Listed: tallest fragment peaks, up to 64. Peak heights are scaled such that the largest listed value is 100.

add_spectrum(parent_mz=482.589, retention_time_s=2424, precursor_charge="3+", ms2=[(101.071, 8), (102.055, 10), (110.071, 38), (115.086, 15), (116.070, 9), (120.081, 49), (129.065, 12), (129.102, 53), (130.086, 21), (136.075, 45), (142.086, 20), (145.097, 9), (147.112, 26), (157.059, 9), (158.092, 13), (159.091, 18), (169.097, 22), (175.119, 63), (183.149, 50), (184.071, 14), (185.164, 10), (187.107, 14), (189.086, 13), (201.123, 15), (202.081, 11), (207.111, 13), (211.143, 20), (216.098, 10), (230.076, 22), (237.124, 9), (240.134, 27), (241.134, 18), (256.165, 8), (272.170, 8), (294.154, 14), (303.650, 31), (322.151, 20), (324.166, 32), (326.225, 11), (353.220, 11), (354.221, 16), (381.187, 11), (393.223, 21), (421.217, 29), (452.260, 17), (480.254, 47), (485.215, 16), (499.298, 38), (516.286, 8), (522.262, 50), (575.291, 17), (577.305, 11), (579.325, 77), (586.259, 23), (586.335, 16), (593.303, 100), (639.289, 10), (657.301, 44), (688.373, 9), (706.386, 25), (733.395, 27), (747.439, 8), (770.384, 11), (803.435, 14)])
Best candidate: K(cm)HGVVPLATYM(ox)R, moderate
Observed mass: 1444.745 Da
Ions assigned:
593.303	y(5)-64
579.325	b(5)
175.119	y(1)
522.262	y(4)-64
480.254	b(4)
136.075	Y immonium
657.301	y(5)
110.071	H immonium
324.166	b(2)
421.217	y(3)-64
706.386	y(6)-64
586.259	y(4)
393.223	internal HGVV
322.151	y(2)
452.260	a(4)
485.215	y(3)
294.154	internal HGV
803.435	y(7)-64
158.092	y(1)-17
770.384	y(6)
353.220	internal GVVP
381.187	b(3)
639.289	y(5)-18
256.165	internal GVV

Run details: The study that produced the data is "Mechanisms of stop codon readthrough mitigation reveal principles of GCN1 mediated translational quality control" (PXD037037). The study covers Caenorhabditis elegans and Homo sapiens. The peptides come from proteins digested with trypsin. Acquired on Q Exactive HF with HCD.